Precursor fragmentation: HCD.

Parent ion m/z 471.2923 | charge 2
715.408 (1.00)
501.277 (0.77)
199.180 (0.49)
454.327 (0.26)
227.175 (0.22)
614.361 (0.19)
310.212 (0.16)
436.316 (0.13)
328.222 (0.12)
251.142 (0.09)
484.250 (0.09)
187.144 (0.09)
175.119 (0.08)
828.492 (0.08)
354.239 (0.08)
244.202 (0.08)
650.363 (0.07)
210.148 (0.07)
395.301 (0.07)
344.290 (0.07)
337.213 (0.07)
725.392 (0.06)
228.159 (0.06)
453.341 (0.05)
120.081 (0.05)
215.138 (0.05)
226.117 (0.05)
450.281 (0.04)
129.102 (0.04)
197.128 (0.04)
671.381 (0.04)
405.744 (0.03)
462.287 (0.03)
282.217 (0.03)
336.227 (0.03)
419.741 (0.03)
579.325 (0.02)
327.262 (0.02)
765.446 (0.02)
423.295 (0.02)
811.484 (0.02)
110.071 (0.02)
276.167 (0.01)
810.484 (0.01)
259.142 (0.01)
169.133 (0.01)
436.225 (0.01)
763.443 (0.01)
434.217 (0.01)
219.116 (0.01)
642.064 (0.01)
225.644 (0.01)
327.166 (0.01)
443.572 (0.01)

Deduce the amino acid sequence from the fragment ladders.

With m/z 471.2923 and charge 2+, the precursor has a neutral mass of 940.570 Da.

Series: y; read from: C-terminus; start: water plus a proton (19.018):
y1 175.119: +156.101 = R
y2 276.167: +101.048 = T
y4 501.277: +225.110 = a gap (could be P + Q, in either order)
y5 614.361: +113.084 = L/I
y6 715.408: +101.047 = T
y7 828.492: +113.084 = L/I
From the last y ion to the whole peptide (MH+): 113.09 = L/I

b-ion series, N-terminus onward, starting at 1.007 (a proton):
b2 227.175: +226.168 = a mass that would fit L/I + L/I
b3 328.222: +101.047 = T

Result: LLTL<gap 225.110>TR, incomplete where a mass is shown. L stands for leucine or isoleucine, which have the same mass.

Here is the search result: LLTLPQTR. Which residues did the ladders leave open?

225.110: PQ, 225.111 by calculation
The peptide's calculated mass is 940.571 Da.

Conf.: 99%
Marked peaks: 175.12 (y1) | 276.17 (y2) | 501.28 (y4) | 251.14 (y4^2) | 614.36 (y5) | 715.41 (y6) | 828.49 (y7) | 227.18 (b2) | 328.22 (b3) | 259.14 (y2-17) | 484.25 (y4-17) | 810.48 (y7-18) | 405.74 (y7-18^2) | 310.21 (b3-18) | 423.30 (b4-18) | 199.18 (a2) | 462.29 (precursor-18^2) | 187.14 (int. LT-28) | 197.13 (int. LT-18) | 215.14 (int. LT) | 226.12 (int. PQ) | 327.17 (int. PQT)